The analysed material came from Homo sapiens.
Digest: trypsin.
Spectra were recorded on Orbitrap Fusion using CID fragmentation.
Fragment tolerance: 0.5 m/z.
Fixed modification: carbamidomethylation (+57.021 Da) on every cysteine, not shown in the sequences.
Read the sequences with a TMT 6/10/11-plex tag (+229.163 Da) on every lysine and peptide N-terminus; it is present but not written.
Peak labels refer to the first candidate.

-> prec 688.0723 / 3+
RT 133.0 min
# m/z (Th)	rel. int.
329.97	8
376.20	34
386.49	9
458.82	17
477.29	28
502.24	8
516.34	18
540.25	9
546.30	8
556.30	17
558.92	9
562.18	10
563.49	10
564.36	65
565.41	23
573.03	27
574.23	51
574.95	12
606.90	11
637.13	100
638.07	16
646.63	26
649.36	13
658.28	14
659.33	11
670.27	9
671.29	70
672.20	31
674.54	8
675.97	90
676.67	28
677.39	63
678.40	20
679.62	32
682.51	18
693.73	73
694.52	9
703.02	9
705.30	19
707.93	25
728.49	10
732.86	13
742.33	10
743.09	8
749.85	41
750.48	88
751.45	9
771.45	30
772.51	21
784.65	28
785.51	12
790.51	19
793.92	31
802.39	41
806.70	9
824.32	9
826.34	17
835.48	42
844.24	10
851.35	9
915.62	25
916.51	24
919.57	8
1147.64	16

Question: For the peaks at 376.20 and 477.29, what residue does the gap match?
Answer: The residue mass of threonine (T) is 101.05, which matches the gap of 101.09.

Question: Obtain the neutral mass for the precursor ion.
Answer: From (m/z − 1.00728) × 3 we get 2061.195 Da.

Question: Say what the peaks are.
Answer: y1 +K = 376.20, y2 +T = 477.29, y3 +S = 564.36, y4 +L = 677.39, y5 +I = 790.51, y9++ = 646.63, y10++ +L = 703.02, y12++ +QH = 835.48, b3 +YQH = 658.28, b4++ +L = 386.49, b7++ +PYI = 573.03, b8++ +Q = 637.13, b9++ +I = 693.73, b10++ +L = 749.85, b11++ +S = 793.92, b12++ +T = 844.24, y3-H2O = 546.30, y7++ or b6++ = 516.34, b4 or y11++ = 771.45, y3 13C = 565.41, y4 13C = 678.40

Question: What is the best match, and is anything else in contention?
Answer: YQHLPYIQILSTK, firm